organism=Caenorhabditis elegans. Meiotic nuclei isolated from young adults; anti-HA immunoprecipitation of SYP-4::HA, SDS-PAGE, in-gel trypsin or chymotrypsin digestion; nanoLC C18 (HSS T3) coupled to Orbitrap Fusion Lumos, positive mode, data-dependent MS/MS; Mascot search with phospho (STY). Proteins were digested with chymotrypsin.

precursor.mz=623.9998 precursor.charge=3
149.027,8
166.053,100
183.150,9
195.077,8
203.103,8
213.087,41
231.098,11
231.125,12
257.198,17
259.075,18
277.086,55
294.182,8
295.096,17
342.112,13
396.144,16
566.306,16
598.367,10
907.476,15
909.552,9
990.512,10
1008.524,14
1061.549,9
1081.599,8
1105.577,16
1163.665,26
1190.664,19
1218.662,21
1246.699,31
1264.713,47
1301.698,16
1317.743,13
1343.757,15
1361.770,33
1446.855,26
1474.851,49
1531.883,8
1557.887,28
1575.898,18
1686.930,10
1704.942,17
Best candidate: KKHGDKRVVDTPITEM(ox)
Est. probability: 0.99
Mods: oxidation on M16 | Error: -0.1 ppm | Share of listed intensity explained: 64% | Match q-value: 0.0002 | Species: Caenorhabditis elegans | Measured neutral mass: 1868.978 Da | Peptide ends: one end was not made by the enzyme
Fragment matches:
149.027,8 <?>
166.053,100 <y1>
183.150,9 <?>
195.077,8 <?>
203.103,8 <?>
213.087,41 <?>
231.098,11 <y2-64>
231.125,12 <?>
257.198,17 <b2>
259.075,18 <?>
277.086,55 <y2-18>
294.182,8 <?>
295.096,17 <y2>
342.112,13 <?>
396.144,16 <y3>
566.306,16 <b5>
598.367,10 <?>
907.476,15 <?>
909.552,9 <?>
990.512,10 <?>
1008.524,14 <?>
1061.549,9 <?>
1081.599,8 <?>
1105.577,16 <?>
1163.665,26 <b10>
1190.664,19 <?>
1218.662,21 <?>
1246.699,31 <b11-18>
1264.713,47 <b11>
1301.698,16 <?>
1317.743,13 <?>
1343.757,15 <b12-18>
1361.770,33 <b12>
1446.855,26 <a13>
1474.851,49 <b13>
1531.883,8 <?>
1557.887,28 <b14-18>
1575.898,18 <b14>
1686.930,10 <b15-18>
1704.942,17 <b15>